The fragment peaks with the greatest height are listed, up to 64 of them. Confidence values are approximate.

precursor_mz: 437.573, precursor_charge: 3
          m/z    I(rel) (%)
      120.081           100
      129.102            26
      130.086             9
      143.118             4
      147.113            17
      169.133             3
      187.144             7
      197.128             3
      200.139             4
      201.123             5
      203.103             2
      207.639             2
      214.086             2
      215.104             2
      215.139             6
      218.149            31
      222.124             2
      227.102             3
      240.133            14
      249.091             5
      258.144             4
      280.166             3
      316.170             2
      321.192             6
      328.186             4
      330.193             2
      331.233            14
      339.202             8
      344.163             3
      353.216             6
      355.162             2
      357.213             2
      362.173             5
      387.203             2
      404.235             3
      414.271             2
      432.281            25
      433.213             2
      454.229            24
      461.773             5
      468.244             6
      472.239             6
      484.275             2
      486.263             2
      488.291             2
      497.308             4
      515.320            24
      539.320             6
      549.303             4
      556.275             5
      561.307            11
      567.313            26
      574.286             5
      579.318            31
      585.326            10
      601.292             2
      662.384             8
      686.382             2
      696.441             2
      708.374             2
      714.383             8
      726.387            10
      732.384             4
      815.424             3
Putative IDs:
#1 EKVDLFM(ox)TIAK: 99%
Molecular formula: C59H99N13O18S
Calculated monoisotopic mass: 1309.6952 Da
Matched intensity: 85%
Bonds covered: 9 of 10
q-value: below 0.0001
Stretches of unproven order: E1-K2
Assignments: Imm-F 120.08, y1-H2O 129.10, y1-NH3 130.09, y1 147.11, int. TI-CO 187.14, int. TI-H2O 197.13, y2-H2O 200.14, y2-NH3 201.12, y4-H2O^2+ 207.64, int. VD 215.10, int. TI 215.14, y2 218.15, b2-H2O 240.13, int. M(ox)T 249.09, b2 258.14, int. VDL 328.19, y3 331.23, b3-H2O 339.20, int. M(ox)TI-H2O 344.16, b3 357.21, int. M(ox)TI 362.17, y4-H2O 414.27, y4 432.28, int. M(ox)TIA 433.21, b4-H2O 454.23, b4 472.24, y5-CH4SO 515.32, y5-H2O 561.31, b5-H2O 567.31, b10-NH3^2+ 574.29, y5 579.32, b5 585.33, y6-CH4SO 662.38, y6-H2O 708.37, b6-H2O 714.38, y6 726.39, b6 732.38, b7-CH4SO 815.42

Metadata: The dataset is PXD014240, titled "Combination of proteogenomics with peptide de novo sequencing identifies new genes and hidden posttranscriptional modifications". This sample is of Sordaria macrospora origin. Conditions of this sample: strain: R19027 (wild type); genotype: wild type; genome: PRJNA391581; material: mycelium; time: 7 days; medium: BMM liquid medium; method: trypsin digestion, pH 8. The digestion used trypsin.